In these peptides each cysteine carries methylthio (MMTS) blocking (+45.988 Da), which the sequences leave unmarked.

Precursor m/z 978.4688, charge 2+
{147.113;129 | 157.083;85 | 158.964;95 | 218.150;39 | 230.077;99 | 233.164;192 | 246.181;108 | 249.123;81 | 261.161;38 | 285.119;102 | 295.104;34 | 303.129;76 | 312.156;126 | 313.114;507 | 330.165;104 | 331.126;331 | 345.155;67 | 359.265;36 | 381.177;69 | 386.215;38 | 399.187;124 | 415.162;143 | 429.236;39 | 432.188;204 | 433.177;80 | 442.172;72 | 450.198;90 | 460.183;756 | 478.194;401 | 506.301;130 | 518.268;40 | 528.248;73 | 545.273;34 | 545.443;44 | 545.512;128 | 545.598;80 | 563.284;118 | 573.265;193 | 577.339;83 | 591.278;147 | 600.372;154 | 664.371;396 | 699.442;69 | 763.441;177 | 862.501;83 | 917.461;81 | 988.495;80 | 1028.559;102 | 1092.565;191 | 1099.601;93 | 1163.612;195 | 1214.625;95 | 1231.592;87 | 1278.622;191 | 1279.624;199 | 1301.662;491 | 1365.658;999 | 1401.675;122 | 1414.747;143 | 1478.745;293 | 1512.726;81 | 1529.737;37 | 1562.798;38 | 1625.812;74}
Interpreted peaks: 147.113: y1 +K | 246.181: y2 +V | 359.265: y3 +I | 506.301: y4 +M[Oxidation] | 577.339: y5 +A | 664.371: y6 +S | 763.441: y7 +V | 862.501: y8 +V | 1092.565: y10 +DD | 1278.622: y12 +DA | 1365.658: y13 +S | 1478.745: y14 +I | 1625.812: y15 +F | 230.077: b3 +DGG | 331.126: b4 +T | 478.194: b5 +F | 591.278: b6 +I | 600.372: y6-CH4SO | 699.442: y7-CH4SO | 1028.559: y10-CH4SO | 1099.601: y11-CH4SO | 1214.625: y12-CH4SO | 1301.662: y13-CH4SO | 1414.747: y14-CH4SO | 313.114: b4-H2O | 460.183: b5-H2O | 573.265: b6-H2O | 303.129: a4 | 450.198: a5 | 563.284: a6 | 233.164: internal FI-CO | 249.123: internal TF | 261.161: internal FI | 1279.624: y12 M+1
Putative peptide: DGGTFISDADDVVSAM[Oxidation]IVK
Posterior probability: 99%
PTMs: oxidation on M16 | Elemental formula: C83H134N20O32S | Calculated mass: 1954.9194 Da | Precursor mass error: +1.9 ppm | Explained intensity: 74% | Backbone bonds with an ion: 14 of 18 | Observed mass: 1954.923 Da | Order taken from the database: D1-G3, D8-A9

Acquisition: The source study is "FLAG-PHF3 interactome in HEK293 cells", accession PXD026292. Organism(s): Homo sapiens. Digested with trypsin. The fragmentation method was HCD, and the measurements were made on Q Exactive.